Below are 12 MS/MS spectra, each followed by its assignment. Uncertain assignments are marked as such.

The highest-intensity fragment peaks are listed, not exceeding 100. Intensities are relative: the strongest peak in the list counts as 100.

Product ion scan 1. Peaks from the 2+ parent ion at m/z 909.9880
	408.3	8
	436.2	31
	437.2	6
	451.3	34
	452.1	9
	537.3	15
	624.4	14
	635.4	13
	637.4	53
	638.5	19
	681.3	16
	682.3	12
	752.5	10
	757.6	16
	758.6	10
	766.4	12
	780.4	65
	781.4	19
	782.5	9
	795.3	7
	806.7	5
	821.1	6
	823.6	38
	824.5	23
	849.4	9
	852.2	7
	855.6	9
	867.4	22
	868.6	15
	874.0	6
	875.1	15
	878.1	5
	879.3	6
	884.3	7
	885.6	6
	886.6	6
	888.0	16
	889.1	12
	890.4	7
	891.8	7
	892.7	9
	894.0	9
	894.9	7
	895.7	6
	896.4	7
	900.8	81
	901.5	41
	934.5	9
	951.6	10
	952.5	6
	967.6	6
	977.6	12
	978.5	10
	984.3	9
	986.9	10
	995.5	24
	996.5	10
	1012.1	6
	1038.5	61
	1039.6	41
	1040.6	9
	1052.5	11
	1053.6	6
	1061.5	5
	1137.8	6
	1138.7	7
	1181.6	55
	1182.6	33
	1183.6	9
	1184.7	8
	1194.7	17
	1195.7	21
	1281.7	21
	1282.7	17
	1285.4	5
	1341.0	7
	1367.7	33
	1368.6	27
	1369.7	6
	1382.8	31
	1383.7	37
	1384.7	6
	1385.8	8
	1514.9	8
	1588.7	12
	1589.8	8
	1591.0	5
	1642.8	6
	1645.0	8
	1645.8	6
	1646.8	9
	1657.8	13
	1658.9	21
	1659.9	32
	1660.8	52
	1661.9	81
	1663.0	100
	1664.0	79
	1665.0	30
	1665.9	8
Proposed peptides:
1) [TMTpro]-MTSGVSQGEWK[TMTpro] via the M+1 peak: very high
Fragment matches: {"451.3": "y1", "637.4": "y2", "766.4": "y3", "823.6": "y4", "951.6": "y5", "1038.5": "y6", "1137.8": "y7", "1194.7": "y8", "1281.7": "y9", "1382.8": "y10", "436.2": "b1", "537.3": "b2", "624.4": "b3", "681.3": "b4", "780.4": "b5", "867.4": "b6", "995.5": "b7", "1052.5": "b8", "1181.6": "b9", "1367.7": "b10", "934.5": "y5-NH3", "849.4": "b6-H2O", "977.6": "b7-H2O", "408.3": "a1", "752.5": "a5", "967.6": "a7", "900.8": "precursor-H2O^2", "437.2": "b1 iso1", "452.1": "y1 iso1", "638.5": "y2 iso1", "781.4": "b5 iso1", "824.5": "y4 iso1", "868.6": "b6 iso1", "952.5": "y5 iso1", "996.5": "b7 iso1", "1039.6": "y6 iso1", "1053.6": "b8 iso1", "1182.6": "b9 iso1", "1282.7": "y9 iso1", "1368.6": "b10 iso1"}

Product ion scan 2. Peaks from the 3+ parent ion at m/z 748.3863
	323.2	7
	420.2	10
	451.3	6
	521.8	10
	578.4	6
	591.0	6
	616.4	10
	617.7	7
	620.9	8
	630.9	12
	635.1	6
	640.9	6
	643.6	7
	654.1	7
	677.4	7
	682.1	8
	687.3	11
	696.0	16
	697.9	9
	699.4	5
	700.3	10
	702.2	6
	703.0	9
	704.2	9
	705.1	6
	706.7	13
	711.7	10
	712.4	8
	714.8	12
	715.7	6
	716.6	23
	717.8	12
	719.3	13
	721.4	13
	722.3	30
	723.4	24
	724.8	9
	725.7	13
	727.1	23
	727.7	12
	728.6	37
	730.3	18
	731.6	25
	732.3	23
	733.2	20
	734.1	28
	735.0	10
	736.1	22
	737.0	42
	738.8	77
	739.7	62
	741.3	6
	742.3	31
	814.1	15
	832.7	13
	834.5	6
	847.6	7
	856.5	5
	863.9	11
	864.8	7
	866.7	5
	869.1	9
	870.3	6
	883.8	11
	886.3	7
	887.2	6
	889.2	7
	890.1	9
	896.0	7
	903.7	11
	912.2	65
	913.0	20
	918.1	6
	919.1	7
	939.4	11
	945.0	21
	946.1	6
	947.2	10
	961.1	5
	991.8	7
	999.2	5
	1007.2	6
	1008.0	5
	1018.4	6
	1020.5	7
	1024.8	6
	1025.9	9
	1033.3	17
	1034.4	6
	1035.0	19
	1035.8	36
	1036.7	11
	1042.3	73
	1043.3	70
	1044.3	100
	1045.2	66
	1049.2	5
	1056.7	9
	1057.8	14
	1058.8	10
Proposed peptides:
1) [TMTpro]-DSAYQSITHYRPVSASR via the M+1 peak: moderate
2) [TMTpro]-DSAYQ[Deamidated]SITHYRPVSASR: very low
Either deamidation, or the instrument picked a heavier isotope.
Fragment matches, assuming the first: {"616.4": "y6", "687.3": "y12^2", "741.3": "b4", "736.1": "b10^2", "814.1": "b11^2", "939.4": "b6-NH3", "420.2": "y4 or b1", "912.2": "y16^2 or b13^2", "742.3": "precursor-H2O^3"}

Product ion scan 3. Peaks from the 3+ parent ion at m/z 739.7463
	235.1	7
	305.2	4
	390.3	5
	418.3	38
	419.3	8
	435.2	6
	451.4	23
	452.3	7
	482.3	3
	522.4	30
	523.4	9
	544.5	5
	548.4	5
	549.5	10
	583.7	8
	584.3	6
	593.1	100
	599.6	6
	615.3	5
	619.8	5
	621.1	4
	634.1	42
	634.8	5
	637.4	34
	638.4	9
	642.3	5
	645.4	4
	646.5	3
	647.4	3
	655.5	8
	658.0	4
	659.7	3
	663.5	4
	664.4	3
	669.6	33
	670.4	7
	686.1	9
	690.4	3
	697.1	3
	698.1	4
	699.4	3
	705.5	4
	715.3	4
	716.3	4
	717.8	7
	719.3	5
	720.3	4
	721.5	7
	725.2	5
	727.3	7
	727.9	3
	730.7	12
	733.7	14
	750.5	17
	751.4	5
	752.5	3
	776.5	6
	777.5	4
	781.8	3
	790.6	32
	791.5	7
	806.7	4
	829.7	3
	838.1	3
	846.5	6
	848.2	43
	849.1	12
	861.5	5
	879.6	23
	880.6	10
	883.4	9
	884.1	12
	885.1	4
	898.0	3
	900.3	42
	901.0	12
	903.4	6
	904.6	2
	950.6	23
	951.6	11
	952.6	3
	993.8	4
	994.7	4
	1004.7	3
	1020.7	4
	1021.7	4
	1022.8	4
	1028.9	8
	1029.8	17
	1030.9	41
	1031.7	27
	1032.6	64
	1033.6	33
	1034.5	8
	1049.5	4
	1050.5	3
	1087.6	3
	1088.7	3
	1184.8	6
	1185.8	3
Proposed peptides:
1) [TMTpro]-IPMSLGEPHAELDAK[TMTpro] via the M+1 peak: very high
Fragment matches: {"451.4": "y1", "522.4": "y2", "637.4": "y3", "750.5": "y4", "879.6": "y5", "950.6": "y6", "1087.6": "y7", "544.5": "y7^2", "1184.8": "y8", "593.1": "y8^2", "686.1": "y10^2", "900.3": "y14^2", "418.3": "b1", "846.5": "b5", "1032.6": "b7", "634.1": "b9^2", "669.6": "b10^2", "790.6": "b12^2", "848.2": "b13^2", "883.4": "b14^2", "861.5": "y5-H2O", "390.3": "a1", "419.3": "b1 iso1", "452.3": "y1 iso1", "523.4": "y2 iso1", "638.4": "y3 iso1", "751.4": "y4 iso1", "880.6": "y5 iso1", "951.6": "y6 iso1", "1033.6": "b7 iso1", "1185.8": "y8 iso1"}

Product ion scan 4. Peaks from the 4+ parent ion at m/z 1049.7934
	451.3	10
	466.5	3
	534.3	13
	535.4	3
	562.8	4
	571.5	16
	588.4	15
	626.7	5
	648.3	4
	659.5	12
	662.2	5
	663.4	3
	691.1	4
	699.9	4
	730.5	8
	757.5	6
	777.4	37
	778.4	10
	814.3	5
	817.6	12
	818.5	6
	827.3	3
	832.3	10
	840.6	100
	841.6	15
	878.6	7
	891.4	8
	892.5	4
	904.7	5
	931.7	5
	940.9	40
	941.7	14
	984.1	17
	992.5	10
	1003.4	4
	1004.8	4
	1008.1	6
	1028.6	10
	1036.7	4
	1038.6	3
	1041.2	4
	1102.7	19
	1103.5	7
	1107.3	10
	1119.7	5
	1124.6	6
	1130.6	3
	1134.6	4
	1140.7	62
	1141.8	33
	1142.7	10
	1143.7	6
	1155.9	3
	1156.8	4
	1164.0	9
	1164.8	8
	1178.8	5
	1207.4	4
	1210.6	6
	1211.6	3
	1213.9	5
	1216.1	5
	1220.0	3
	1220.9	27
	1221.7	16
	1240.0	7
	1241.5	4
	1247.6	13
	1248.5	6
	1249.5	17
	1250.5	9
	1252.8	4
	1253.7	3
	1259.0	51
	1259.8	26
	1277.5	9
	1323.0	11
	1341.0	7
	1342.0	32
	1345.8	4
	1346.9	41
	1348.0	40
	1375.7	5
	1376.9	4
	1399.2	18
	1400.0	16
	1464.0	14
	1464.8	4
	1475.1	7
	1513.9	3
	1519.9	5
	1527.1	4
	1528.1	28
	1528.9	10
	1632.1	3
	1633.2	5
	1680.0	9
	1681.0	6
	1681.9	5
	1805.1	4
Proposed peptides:
1) [TMTpro]-NDQN[Deamidated]NC[Carbamidomethyl]PVK[TMTpro]PC[Carbamidomethyl]YLNILEDEQPLNSAAHK[TMTpro] via the M+1 peak: low
2) [TMTpro]-NDQNN[Deamidated]C[Carbamidomethyl]PVK[TMTpro]PC[Carbamidomethyl]YLNILEDEQPLNSAAHK[TMTpro] via the M+1 peak: very low
3) [TMTpro]-N[Deamidated]DQNNC[Carbamidomethyl]PVK[TMTpro]PC[Carbamidomethyl]YLNILEDEQPLNSAAHK[TMTpro] via the M+1 peak: very low
4) [TMTpro]-NDQ[Deamidated]NNC[Carbamidomethyl]PVK[TMTpro]PC[Carbamidomethyl]YLNILEDEQPLNSAAHK[TMTpro] via the M+1 peak: very low
Fragment matches, assuming the first: {"451.3": "y1", "588.4": "y2", "659.5": "y3", "730.5": "y4", "817.6": "y5", "931.7": "y6", "466.5": "y6^2", "699.9": "y10^2", "1513.9": "y11", "757.5": "y11^2", "878.6": "y13^2", "992.5": "y15^2", "1259.0": "y19^2", "1475.1": "y20^2", "1102.7": "y23^3", "1140.7": "y24^3", "534.3": "b2", "777.4": "b4", "891.4": "b5", "1247.6": "b8", "1680.0": "b9", "840.6": "b9^2", "1107.3": "b13^2", "1164.0": "b14^2", "1220.9": "b15^2", "1277.5": "b16^2", "1342.0": "b17^2", "1399.2": "b18^2", "1464.0": "b19^2", "1528.1": "b20^2", "1252.8": "y9-NH3", "571.5": "y8^2 or y2-NH3", "535.4": "b2 iso1", "778.4": "b4 iso1", "818.5": "y5 iso1", "892.5": "b5 iso1", "1248.5": "b8 iso1", "1253.7": "y9-NH3 iso1", "1681.0": "b9 iso1"}

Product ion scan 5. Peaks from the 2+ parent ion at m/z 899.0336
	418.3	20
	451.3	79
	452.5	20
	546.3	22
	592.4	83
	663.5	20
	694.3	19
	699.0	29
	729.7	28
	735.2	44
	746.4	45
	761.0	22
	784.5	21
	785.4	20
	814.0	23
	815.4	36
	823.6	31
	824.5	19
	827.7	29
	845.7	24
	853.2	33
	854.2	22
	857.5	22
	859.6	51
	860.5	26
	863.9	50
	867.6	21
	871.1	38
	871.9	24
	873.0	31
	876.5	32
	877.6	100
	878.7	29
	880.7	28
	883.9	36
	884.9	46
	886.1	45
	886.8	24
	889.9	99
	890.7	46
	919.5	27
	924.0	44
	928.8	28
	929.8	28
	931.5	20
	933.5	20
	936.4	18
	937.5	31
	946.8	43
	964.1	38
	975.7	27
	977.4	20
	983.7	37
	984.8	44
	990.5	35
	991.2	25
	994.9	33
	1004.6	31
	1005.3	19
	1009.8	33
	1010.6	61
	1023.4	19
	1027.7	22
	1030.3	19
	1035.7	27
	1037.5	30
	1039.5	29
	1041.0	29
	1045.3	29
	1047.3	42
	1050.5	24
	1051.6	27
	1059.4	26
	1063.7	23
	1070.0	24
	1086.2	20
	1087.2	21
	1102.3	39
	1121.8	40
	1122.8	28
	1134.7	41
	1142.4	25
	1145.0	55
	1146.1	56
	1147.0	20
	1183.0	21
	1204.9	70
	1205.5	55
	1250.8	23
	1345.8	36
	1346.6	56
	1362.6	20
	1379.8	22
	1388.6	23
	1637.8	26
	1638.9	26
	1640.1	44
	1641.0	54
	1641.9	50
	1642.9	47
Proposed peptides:
1) [TMTpro]-IQEALNC[Carbamidomethyl]LVK[TMTpro] via the M+1 peak: high
Fragment matches: {"451.3": "y1", "663.5": "y3", "823.6": "y4", "937.5": "y5", "1050.5": "y6", "1121.8": "y7", "1250.8": "y8", "418.3": "b1", "546.3": "b2", "746.4": "b4", "859.6": "b5", "1345.8": "b9", "889.9": "precursor-H2O^2", "824.5": "y4 iso1", "860.5": "b5 iso1", "1122.8": "y7 iso1"}

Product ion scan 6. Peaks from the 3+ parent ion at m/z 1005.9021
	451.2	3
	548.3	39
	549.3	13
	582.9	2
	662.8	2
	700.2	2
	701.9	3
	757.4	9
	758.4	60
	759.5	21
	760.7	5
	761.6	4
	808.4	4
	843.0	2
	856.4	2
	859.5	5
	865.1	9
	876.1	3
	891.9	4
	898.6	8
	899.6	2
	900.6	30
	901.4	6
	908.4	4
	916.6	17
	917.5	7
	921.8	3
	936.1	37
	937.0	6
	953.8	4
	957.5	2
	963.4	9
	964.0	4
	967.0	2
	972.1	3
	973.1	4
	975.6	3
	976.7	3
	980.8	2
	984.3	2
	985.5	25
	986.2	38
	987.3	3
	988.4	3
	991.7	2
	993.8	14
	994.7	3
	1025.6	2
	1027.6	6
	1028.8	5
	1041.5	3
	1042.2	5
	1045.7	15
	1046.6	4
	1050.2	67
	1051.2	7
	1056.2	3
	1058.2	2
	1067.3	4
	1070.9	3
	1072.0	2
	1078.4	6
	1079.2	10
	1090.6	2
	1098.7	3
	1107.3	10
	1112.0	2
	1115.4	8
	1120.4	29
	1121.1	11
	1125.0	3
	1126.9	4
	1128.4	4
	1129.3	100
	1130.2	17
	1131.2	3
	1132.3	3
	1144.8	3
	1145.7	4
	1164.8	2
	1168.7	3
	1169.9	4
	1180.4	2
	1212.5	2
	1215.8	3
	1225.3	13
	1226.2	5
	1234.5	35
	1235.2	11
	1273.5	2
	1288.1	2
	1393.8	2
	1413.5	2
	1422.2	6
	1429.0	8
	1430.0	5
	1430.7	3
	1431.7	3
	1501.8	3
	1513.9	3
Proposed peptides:
1) [TMTpro]-K[TMTpro]AIGGEFSDTNAAVEGTPLPK[TMTpro] via the M+1 peak: very high
Fragment matches: {"548.3": "y2", "758.4": "y4", "859.5": "y5", "916.6": "y6", "1045.7": "y7", "1144.8": "y8", "1215.8": "y9", "1501.8": "y12", "921.8": "b3", "1164.8": "b6", "1513.9": "b9", "757.4": "b9^2", "865.1": "b11^2", "900.6": "b12^2", "936.1": "b13^2", "985.5": "b14^2", "1050.2": "b15^2", "1129.3": "b17^2", "1234.5": "b19^2", "1027.6": "y7-H2O", "1120.4": "b17-H2O^2", "1225.3": "b19-H2O^2", "549.3": "y2 iso1", "759.5": "y4 iso1", "917.5": "y6 iso1", "1046.6": "y7 iso1"}

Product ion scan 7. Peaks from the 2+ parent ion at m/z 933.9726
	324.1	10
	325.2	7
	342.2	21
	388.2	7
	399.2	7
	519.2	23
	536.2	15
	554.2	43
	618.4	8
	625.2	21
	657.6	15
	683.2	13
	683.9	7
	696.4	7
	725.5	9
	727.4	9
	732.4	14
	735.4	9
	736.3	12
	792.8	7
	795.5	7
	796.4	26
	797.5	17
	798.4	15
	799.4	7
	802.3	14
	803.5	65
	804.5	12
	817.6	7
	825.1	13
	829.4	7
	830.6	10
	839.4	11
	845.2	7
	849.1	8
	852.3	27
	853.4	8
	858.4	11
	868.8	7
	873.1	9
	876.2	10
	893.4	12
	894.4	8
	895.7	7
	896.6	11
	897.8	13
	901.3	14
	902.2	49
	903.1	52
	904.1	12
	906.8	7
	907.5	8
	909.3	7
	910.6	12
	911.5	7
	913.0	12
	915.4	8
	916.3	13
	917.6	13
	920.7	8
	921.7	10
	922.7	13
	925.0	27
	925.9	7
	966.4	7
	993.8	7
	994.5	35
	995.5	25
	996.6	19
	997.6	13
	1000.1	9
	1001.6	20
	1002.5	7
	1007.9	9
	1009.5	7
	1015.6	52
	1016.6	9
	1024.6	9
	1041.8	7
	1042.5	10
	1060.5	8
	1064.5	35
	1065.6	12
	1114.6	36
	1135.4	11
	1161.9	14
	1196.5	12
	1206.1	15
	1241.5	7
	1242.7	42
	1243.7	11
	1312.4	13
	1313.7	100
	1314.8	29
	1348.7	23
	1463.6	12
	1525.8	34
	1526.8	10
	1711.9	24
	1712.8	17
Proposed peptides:
1) [TMTpro]-VDVNAPDVQAPDWH: very high
Fragment matches: {"342.2": "y2", "554.2": "y4", "625.2": "y5", "852.3": "y7", "1064.5": "y9", "1135.4": "y10", "1348.7": "y12", "1463.6": "y13", "519.2": "b2", "618.4": "b3", "732.4": "b4", "803.5": "b5", "1015.6": "b7", "1114.6": "b8", "1242.7": "b9", "1313.7": "b10", "1525.8": "b12", "1711.9": "b13", "324.1": "y2-H2O", "536.2": "y4-H2O", "736.3": "y6-NH3", "925.0": "precursor-H2O^2", "804.5": "b5 iso1", "853.4": "y7 iso1", "1016.6": "b7 iso1", "1065.6": "y9 iso1", "1243.7": "b9 iso1", "1314.8": "b10 iso1", "1526.8": "b12 iso1", "1712.8": "b13 iso1"}

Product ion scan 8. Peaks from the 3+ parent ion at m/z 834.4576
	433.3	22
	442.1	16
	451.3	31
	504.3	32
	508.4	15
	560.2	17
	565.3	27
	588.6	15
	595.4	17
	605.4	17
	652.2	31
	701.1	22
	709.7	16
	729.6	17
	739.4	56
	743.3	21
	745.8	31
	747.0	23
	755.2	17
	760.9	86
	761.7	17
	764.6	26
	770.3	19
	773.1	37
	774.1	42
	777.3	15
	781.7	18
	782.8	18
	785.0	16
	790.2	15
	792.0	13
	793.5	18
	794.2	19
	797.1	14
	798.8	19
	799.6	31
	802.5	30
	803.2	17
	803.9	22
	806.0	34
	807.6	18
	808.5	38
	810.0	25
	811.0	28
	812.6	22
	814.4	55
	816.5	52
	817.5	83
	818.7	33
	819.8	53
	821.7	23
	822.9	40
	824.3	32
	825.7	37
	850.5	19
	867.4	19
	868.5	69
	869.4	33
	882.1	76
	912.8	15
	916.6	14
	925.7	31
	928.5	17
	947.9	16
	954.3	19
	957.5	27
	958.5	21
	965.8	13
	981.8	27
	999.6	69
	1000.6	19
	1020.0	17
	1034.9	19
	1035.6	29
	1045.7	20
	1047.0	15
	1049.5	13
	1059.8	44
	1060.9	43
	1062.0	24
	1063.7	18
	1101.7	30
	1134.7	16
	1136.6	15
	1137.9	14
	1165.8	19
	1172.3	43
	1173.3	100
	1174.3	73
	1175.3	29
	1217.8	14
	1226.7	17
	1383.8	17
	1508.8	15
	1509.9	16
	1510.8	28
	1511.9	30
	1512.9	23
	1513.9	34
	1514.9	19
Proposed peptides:
1) [TMTpro]-QAPGLSVSGPQGHLESGSGK[TMTpro]: very high
Fragment matches: {"451.3": "y1", "508.4": "y2", "595.4": "y3", "739.4": "y5", "868.5": "y6", "701.1": "y11^2", "729.6": "y12^2", "773.1": "y13^2", "822.9": "y14^2", "999.6": "y18^2", "504.3": "b2", "957.5": "b7", "1101.7": "b9", "1383.8": "b12", "760.9": "b13^2", "817.5": "b14^2", "882.1": "b15^2", "925.7": "b16^2", "954.3": "b17^2", "433.3": "b1 or y1-H2O", "652.2": "y4 or y10^2", "869.4": "y6 iso1"}

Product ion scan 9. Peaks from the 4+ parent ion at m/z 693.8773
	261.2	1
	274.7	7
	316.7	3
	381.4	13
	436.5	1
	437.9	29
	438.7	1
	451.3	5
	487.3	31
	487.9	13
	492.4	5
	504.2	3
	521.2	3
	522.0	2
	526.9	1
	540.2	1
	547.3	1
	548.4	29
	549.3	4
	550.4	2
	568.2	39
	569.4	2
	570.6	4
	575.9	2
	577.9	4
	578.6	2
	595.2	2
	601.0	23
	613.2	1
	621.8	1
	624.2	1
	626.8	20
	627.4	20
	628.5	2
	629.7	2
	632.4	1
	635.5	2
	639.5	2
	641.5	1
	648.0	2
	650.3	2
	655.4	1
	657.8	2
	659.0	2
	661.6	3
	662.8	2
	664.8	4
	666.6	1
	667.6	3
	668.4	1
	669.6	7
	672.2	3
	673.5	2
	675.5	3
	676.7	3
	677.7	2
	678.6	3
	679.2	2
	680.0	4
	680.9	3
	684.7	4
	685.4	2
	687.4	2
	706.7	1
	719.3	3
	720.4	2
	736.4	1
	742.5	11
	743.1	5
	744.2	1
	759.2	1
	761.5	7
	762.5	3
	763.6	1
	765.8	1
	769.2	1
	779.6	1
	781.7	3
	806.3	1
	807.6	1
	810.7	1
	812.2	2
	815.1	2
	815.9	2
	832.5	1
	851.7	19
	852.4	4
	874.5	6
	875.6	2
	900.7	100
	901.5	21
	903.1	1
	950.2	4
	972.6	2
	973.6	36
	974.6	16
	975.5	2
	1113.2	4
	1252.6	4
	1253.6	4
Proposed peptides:
1) [TMTpro]-AQQELVPPQQQAS[Phospho]PPQLPK[TMTpro]: very high
Fragment matches: {"451.3": "y1", "548.4": "y2", "661.6": "y3", "492.4": "y6^2", "575.9": "y7^2", "675.5": "y9^2", "900.7": "y13^2", "950.2": "y14^2", "504.2": "b2", "761.5": "b4", "381.4": "b4^2", "874.5": "b5", "437.9": "b5^2", "973.6": "b6", "626.8": "y9-H3PO4^2", "851.7": "y13-H3PO4^2", "487.3": "b2-NH3 or b6^2", "549.3": "y2 iso1", "762.5": "b4 iso1", "875.6": "b5 iso1", "974.6": "b6 iso1"}

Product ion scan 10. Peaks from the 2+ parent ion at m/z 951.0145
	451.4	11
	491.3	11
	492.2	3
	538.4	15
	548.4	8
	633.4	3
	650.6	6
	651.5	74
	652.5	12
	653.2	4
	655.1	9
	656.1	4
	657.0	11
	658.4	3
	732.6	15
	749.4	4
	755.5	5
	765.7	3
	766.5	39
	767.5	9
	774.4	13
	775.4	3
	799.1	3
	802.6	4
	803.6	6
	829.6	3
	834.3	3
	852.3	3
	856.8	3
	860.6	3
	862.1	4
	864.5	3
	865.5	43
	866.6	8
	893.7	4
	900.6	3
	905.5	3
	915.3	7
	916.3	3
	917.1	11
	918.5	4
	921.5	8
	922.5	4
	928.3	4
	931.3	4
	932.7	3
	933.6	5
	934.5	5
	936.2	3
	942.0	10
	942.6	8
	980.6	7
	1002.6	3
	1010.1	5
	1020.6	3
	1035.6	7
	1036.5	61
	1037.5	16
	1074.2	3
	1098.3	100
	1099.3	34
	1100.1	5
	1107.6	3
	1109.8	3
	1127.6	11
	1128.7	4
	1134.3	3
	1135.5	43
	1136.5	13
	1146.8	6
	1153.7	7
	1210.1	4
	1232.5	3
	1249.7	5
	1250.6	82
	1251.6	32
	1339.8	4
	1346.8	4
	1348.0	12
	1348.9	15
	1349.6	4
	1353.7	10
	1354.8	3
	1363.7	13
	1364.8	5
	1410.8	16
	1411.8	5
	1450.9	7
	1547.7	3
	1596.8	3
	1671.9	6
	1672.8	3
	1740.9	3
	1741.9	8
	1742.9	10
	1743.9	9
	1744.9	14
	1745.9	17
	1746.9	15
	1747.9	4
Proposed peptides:
1) [TMTpro]-GEGPEFDVN[Deamidated]LSK[TMTpro]: very high
Fragment matches: {"451.4": "y1", "538.4": "y2", "651.5": "y3", "766.5": "y4", "865.5": "y5", "980.6": "y6", "1127.6": "y7", "1353.7": "y9", "1410.8": "y10", "491.3": "b2", "548.4": "b3", "774.4": "b5", "921.5": "b6", "1036.5": "b7", "1135.5": "b8", "1250.6": "b9", "1363.7": "b10", "633.4": "y3-H2O", "749.4": "y4-NH3", "1232.5": "b9-H2O", "1107.6": "a8", "942.0": "precursor-H2O^2", "492.2": "b2 iso1", "652.5": "y3 iso1", "767.5": "y4 iso1", "775.4": "b5 iso1", "866.6": "y5 iso1", "922.5": "b6 iso1", "1037.5": "b7 iso1", "1128.7": "y7 iso1", "1136.5": "b8 iso1", "1251.6": "b9 iso1", "1354.8": "y9 iso1", "1364.8": "b10 iso1", "1411.8": "y10 iso1"}

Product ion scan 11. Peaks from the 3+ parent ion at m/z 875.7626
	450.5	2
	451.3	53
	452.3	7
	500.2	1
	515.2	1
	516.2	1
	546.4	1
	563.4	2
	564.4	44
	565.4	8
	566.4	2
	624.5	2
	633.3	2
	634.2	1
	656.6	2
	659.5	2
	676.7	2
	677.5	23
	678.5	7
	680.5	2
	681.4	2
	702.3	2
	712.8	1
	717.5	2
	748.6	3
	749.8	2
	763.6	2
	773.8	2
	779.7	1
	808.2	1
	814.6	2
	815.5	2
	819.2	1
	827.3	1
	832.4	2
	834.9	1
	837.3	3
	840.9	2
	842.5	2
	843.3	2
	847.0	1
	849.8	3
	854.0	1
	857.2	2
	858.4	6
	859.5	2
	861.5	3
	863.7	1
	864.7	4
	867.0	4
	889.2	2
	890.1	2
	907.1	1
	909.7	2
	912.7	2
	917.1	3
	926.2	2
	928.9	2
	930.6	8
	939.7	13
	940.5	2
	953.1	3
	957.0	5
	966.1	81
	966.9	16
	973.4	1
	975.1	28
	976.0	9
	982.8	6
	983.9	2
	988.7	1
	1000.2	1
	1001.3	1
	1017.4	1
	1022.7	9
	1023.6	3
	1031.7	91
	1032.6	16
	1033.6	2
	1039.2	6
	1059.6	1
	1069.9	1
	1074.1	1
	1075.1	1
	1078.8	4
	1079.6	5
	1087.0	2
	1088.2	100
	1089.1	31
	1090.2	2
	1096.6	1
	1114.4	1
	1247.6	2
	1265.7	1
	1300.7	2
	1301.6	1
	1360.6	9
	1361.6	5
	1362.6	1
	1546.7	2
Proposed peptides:
1) [TMTpro]-GTGQS[Phospho]DDSDIWDDTALIK[TMTpro]: moderate
2) [TMTpro]-GT[Phospho]GQSDDSDIWDDTALIK[TMTpro]: very low
3) [TMTpro]-GTGQSDDS[Phospho]DIWDDTALIK[TMTpro]: very low
The site of the modification is ambiguous.
Fragment matches, assuming the first: {"451.3": "y1", "564.4": "y2", "677.5": "y3", "748.6": "y4", "1079.6": "y7", "1360.6": "b10", "1546.7": "b11", "939.7": "b14^2", "975.1": "b15^2", "1031.7": "b16^2", "1088.2": "b17^2", "832.4": "b6-H3PO4", "926.2": "b15-H3PO4^2", "966.1": "b15-H2O^2", "1022.7": "b16-H2O^2", "1039.2": "b17-H3PO4^2", "930.6": "b14-H2O^2 or b6", "452.3": "y1 iso1", "565.4": "y2 iso1", "678.5": "y3 iso1", "749.8": "y4 iso1", "1361.6": "b10 iso1"}

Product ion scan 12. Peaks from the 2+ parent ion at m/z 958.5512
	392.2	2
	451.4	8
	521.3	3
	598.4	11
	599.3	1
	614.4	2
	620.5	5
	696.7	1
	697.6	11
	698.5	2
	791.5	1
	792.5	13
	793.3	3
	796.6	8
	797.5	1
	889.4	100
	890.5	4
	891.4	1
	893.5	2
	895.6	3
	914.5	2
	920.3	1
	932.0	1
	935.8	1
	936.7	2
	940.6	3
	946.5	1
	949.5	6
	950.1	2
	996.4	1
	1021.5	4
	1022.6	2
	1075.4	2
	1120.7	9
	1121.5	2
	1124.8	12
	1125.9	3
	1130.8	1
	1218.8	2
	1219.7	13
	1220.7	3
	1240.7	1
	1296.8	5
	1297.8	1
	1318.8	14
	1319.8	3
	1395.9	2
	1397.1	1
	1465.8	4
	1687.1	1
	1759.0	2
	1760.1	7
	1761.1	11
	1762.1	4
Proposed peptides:
1) [TMTpro]-SEVGDTQVVVFK[TMTpro]: very high
Fragment matches: {"451.4": "y1", "598.4": "y2", "697.6": "y3", "796.6": "y4", "895.6": "y5", "1124.8": "y7", "1296.8": "y9", "1395.9": "y10", "521.3": "b2", "792.5": "b5", "893.5": "b6", "1021.5": "b7", "1120.7": "b8", "1219.7": "b9", "1318.8": "b10", "1465.8": "b11", "599.3": "y2 iso1", "698.5": "y3 iso1", "793.3": "b5 iso1", "797.5": "y4 iso1", "1022.6": "b7 iso1", "1121.5": "b8 iso1", "1125.9": "y7 iso1", "1220.7": "b9 iso1", "1297.8": "y9 iso1", "1319.8": "b10 iso1"}

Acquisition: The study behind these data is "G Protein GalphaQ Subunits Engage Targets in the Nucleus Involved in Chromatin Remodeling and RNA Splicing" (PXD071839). Sample source (organism): Homo sapiens. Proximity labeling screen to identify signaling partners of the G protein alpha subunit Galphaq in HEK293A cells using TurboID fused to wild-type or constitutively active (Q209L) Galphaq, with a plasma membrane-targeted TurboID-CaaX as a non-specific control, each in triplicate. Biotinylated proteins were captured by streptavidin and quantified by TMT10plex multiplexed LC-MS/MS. Sample details: strain: HEK293A; material: cells; extract: streptavidin pulldown of biotinylated proteins; multiplexed conditions: Galphaq(Q209L)-TurboID, Galphaq(wild type)-TurboID, TurboID-CaaX control. The protease here was trypsin. Fragmentation by CID; spectra measured on Orbitrap Fusion. Fragments were measured at unit resolution, so match them within 0.5 m/z.